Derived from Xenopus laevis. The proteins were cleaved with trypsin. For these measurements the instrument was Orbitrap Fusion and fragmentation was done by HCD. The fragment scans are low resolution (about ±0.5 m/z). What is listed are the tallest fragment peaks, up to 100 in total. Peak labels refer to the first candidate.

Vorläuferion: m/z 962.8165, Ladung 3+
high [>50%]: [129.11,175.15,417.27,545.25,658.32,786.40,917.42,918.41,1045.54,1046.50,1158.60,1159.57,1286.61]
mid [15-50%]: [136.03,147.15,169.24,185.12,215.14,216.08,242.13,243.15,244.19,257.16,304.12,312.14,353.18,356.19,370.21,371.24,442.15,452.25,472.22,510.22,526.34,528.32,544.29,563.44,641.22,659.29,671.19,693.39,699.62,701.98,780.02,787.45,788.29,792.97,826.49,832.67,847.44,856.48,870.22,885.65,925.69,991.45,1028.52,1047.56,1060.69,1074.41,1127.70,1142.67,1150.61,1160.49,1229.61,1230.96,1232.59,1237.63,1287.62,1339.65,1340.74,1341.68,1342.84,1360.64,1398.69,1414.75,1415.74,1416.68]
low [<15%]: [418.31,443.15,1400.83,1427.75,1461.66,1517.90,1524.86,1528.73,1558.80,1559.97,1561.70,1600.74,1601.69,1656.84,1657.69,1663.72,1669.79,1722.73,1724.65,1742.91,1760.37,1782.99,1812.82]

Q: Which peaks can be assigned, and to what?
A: 175.15 = y1, 304.12 = y2, 417.27 = y3, 545.25 = y4, 786.40 = y6, 917.42 = y7, 1045.54 = y8, 1158.60 = y9, 1286.61 = y10, 1414.75 = y11, 1742.91 = y14, 216.08 = b5(2+), 544.29 = b6, 1600.74 = b17, 641.22 = b7-17, 658.32 = y5 or b7, 1028.52 = y18(2+) or y8-17, 418.31 = y3 iso1, 1159.57 = y9 iso1, 1287.62 = y10 iso1, 1415.74 = y11 iso1

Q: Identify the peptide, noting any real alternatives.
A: STGGQLNSSGPSASQLQQLQMQLQLER [almost certain, 99%]

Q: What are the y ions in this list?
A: y1, y2, y3, y4, y6, y7, y8, y9, y10, y11 and y14.

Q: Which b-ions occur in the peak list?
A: b5, b6 and b17.

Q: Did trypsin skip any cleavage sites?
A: No site was missed.

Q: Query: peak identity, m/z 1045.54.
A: The identity of the m/z 1045.54 peak is y8: the last 8 residues (QMQLQLER), charge 1+.